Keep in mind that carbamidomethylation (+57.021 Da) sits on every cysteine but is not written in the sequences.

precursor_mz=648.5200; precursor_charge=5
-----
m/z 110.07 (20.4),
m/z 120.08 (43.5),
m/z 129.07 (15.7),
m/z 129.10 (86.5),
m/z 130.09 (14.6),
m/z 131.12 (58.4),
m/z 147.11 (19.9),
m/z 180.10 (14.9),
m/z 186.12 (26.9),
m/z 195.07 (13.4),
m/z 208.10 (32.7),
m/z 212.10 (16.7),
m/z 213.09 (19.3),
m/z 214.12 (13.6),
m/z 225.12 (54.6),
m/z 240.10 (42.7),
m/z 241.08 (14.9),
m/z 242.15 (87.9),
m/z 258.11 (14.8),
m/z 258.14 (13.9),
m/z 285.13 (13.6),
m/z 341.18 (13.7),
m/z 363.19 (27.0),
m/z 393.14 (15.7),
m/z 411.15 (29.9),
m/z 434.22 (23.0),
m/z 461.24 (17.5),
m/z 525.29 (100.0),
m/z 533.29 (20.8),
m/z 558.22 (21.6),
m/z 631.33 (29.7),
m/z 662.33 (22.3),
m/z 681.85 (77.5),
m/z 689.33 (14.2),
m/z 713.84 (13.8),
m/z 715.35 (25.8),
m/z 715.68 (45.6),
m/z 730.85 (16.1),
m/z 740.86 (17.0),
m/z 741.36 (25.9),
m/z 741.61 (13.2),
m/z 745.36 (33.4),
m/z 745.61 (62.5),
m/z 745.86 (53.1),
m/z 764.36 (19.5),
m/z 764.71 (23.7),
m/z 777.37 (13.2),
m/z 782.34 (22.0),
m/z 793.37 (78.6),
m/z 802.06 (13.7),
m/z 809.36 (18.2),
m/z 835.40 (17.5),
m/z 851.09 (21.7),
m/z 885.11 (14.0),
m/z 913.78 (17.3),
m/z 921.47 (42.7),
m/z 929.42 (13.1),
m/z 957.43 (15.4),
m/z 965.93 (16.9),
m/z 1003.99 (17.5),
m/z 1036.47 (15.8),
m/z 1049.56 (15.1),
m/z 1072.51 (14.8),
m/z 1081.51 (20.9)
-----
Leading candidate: LQQESTFLFHGNKTEDTPDKKMEVASEK isolated at M+1
Probability: 90%
Molecular formula: C140H221N37O49S; Theoretical neutral mass: 3236.5660 Da; Backbone bonds with an ion: 17 of 27; Precursor neutral mass: 3237.564 Da (M+1 peak); Residues whose order the peaks leave open: L1-Q2, Q3-E4, S5-T6, G11-D16, P18-D19, S26-E27
Interpreted peaks:
-----
m/z 110.07 (20.4) <immonium H>,
m/z 120.08 (43.5) <immonium F>,
m/z 129.07 (15.7) <?>,
m/z 129.10 (86.5) <y1-H2O>,
m/z 130.09 (14.6) <y1-NH3>,
m/z 131.12 (58.4) <?>,
m/z 147.11 (19.9) <y1>,
m/z 180.10 (14.9) <?>,
m/z 186.12 (26.9) <?>,
m/z 195.07 (13.4) <?>,
m/z 208.10 (32.7) <?>,
m/z 212.10 (16.7) <?>,
m/z 213.09 (19.3) <int PD>,
m/z 214.12 (13.6) <?>,
m/z 225.12 (54.6) <b2-NH3>,
m/z 240.10 (42.7) <int QE-H2O>,
m/z 241.08 (14.9) <?>,
m/z 242.15 (87.9) <b2>,
m/z 258.11 (14.8) <int QE>,
m/z 258.14 (13.9) <y2-H2O>,
m/z 285.13 (13.6) <int FH>,
m/z 341.18 (13.7) <int PDK>,
m/z 363.19 (27.0) <y3>,
m/z 393.14 (15.7) <?>,
m/z 411.15 (29.9) <?>,
m/z 434.22 (23.0) <y4>,
m/z 461.24 (17.5) <y8++>,
m/z 525.29 (100.0) <y9++>,
m/z 533.29 (20.8) <y5>,
m/z 558.22 (21.6) <?>,
m/z 631.33 (29.7) <y11++>,
m/z 662.33 (22.3) <y6>,
m/z 681.85 (77.5) <y12++>,
m/z 689.33 (14.2) <?>,
m/z 713.84 (13.8) <?>,
m/z 715.35 (25.8) <y19+++>,
m/z 715.68 (45.6) <y19+++ isotope>,
m/z 730.85 (16.1) <y13-NH3++>,
m/z 740.86 (17.0) <?>,
m/z 741.36 (25.9) <?>,
m/z 741.61 (13.2) <?>,
m/z 745.36 (33.4) <?>,
m/z 745.61 (62.5) <?>,
m/z 745.86 (53.1) <?>,
m/z 764.36 (19.5) <y20+++>,
m/z 764.71 (23.7) <?>,
m/z 777.37 (13.2) <?>,
m/z 782.34 (22.0) <?>,
m/z 793.37 (78.6) <y7>,
m/z 802.06 (13.7) <y21+++>,
m/z 809.36 (18.2) <?>,
m/z 835.40 (17.5) <?>,
m/z 851.09 (21.7) <y22+++>,
m/z 885.11 (14.0) <?>,
m/z 913.78 (17.3) <y24+++>,
m/z 921.47 (42.7) <y8>,
m/z 929.42 (13.1) <?>,
m/z 957.43 (15.4) <?>,
m/z 965.93 (16.9) <?>,
m/z 1003.99 (17.5) <y18++>,
m/z 1036.47 (15.8) <?>,
m/z 1049.56 (15.1) <y9>,
m/z 1072.51 (14.8) <y19++>,
m/z 1081.51 (20.9) <?>
-----

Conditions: organism=Homo sapiens. Digested with trypsin. Fragmentation: HCD.